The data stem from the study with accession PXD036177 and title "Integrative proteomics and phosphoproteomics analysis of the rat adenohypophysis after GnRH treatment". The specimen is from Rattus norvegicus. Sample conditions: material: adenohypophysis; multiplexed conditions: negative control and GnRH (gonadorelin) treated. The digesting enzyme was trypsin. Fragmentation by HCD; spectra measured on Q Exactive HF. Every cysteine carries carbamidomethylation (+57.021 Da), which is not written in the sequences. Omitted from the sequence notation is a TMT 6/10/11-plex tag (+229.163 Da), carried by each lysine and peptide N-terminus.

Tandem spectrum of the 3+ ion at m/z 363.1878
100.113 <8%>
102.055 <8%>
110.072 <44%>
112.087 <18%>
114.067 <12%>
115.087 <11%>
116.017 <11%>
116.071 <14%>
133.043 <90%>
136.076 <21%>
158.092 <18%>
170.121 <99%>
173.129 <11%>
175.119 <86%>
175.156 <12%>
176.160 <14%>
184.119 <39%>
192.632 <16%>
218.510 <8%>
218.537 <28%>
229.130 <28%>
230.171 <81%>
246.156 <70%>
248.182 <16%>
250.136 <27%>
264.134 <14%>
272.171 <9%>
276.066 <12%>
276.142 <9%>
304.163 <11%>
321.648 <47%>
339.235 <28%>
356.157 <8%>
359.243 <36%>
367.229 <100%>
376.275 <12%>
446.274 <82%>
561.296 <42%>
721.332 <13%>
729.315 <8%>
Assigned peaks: 175.119 is y1 | 246.156 is y2 | 359.243 is y3 | 446.274 is y4 | 561.296 is y5 | 721.332 is y6 | 367.229 is b1 | 184.119 is b1++ | 264.134 is b2++ | 321.648 is b3++ | 729.315 is b4 | 158.092 is y1-NH3 | 229.130 is y2-NH3 | 356.157 is b4-H2O++ | 339.235 is a1 | 276.066 is CD internal | 110.072 is H immonium | 112.087 is R-NH3 immonium | 133.043 is C(cam) immonium | 230.171 is whole tag
Assignment: HCDSIAR (0.90)
Monoisotopic mass: 1086.5443 Da
Error: -2.5 ppm
Bonds covered: 6 of 6
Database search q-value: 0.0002